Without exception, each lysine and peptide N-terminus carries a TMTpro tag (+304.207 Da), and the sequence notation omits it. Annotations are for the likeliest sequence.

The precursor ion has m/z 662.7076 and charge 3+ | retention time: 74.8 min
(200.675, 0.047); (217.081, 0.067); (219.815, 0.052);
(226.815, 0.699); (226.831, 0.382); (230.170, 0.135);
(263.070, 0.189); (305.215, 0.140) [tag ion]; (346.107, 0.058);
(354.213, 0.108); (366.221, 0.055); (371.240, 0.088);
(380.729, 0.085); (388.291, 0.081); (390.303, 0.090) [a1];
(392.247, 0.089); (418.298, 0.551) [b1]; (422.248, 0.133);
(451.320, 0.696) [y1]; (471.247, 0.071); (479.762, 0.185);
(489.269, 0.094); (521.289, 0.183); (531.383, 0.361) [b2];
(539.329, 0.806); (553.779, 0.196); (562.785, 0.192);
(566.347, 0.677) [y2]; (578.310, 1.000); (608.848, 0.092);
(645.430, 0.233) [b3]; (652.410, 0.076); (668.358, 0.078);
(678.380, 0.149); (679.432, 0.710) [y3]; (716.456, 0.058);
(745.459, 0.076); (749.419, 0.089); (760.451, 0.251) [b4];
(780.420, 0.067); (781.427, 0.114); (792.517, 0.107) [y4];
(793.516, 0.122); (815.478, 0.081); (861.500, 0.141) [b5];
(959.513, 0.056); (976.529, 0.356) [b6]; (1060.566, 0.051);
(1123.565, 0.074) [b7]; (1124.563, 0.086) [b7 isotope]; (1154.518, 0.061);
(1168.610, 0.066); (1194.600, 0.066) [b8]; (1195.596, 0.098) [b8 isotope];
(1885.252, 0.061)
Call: LLNDTDM[Oxidation]AIIDK (secure)

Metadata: Enzyme used for proteolysis: trypsin. The instrument used was Orbitrap Fusion Lumos.